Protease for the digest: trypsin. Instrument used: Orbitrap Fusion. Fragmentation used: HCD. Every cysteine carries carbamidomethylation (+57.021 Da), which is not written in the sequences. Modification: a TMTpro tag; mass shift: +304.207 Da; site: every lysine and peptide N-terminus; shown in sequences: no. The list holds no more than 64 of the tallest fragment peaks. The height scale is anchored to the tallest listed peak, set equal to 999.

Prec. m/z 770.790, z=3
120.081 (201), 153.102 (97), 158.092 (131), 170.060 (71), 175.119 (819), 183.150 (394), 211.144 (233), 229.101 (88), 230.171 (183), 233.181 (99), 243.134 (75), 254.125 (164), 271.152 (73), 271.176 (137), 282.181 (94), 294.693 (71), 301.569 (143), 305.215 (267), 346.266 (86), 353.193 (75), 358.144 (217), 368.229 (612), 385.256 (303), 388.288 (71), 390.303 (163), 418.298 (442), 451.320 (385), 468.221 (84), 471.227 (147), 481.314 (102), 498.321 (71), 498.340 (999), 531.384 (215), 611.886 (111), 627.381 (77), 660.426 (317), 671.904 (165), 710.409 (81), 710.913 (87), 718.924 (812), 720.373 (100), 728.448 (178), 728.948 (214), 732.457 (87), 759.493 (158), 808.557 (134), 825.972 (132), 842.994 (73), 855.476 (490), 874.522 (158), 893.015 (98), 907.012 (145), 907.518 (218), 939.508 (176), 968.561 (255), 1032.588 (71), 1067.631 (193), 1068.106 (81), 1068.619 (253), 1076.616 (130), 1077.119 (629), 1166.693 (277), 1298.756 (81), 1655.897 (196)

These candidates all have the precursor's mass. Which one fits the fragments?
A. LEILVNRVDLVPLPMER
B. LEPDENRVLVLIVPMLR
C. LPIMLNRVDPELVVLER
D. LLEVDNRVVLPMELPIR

D: LLEVDNRVVLPMELPIR. The counts of b and y ions that match are 5 for A, 4 for B, 3 for C and 19 for D.

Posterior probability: 0.99
Peak labels:
  498.340 y4
  175.119 y1
  718.924 y12++
  368.229 y3-NH3
  855.476 y7
  418.298 b1
  183.150 internal-LP-CO
  660.426 b3
  385.256 y3
  1166.693 y10
  305.215 tag ion
  968.561 y8
  1068.619 b16++
  211.144 internal-LP
  907.518 b13++ 13C
  358.144 internal-PME
  531.384 b2
  728.948 b10++ 13C
  1067.631 y9
  728.448 b10++
  671.904 b9++
  390.303 a1
  874.522 b5
  759.493 b4
  471.227 internal-LPME
  907.012 b13++
  271.176 y2-NH3
  825.972 y14++
  158.092 y1-NH3
  481.314 y4-NH3
  229.101 internal-PM
  710.913 y12-NH3++ 13C
  710.409 y12-NH3++
  627.381 y5
  243.134 internal-LE
  271.152 internal-NR